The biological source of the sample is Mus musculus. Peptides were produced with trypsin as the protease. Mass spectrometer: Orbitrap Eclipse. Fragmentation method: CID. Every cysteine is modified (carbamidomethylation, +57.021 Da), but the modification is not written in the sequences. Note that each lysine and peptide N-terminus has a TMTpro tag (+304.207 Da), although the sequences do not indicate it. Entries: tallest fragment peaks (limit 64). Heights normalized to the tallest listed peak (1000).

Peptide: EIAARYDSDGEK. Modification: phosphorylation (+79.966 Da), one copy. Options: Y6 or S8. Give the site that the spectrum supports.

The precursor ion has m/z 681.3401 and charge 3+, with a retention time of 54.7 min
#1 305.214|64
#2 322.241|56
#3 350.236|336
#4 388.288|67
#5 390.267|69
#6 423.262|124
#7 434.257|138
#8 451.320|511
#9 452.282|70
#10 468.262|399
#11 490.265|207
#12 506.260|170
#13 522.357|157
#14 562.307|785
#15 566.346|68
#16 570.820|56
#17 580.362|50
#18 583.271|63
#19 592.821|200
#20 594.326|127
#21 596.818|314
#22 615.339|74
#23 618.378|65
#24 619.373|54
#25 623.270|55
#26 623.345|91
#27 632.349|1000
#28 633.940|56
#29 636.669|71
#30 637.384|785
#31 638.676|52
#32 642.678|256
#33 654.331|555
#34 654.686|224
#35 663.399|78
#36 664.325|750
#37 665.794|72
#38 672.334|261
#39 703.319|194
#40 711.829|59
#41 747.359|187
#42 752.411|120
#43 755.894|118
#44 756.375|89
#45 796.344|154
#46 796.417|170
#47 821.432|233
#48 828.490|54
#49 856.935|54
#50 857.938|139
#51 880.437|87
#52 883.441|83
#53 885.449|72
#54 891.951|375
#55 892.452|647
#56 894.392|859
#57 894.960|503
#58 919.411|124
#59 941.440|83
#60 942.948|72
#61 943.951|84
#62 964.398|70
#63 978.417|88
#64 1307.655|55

The peptide is EIAARYDS[+79.9663]DGEK; the site is S8. The observation of b7 2+ at 562.307 and y5 at 919.411 is consistent with S8 and inconsistent with Y6.

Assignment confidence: 0.99
Identified fragments: {"y3": 637.384, "b7 2+": 562.307, "b9-H3PO4 2+": 654.331, "y1": 451.320, "b8-H3PO4 2+": 596.818, "y5-H3PO4": 821.432, "b9 2+": 703.319, "b11-H3PO4 2+": 747.359, "b11 2+": 796.344, "b1": 434.257, "y5": 919.411, "b5 2+": 423.262, "y4": 752.411, "y11-H3PO4 2+": 755.894, "b3": 618.378, "whole tag": 305.214, "b9-H3PO4": 1307.655, "y3-H2O": 619.373, "b5-NH3": 828.490, "y2": 580.362}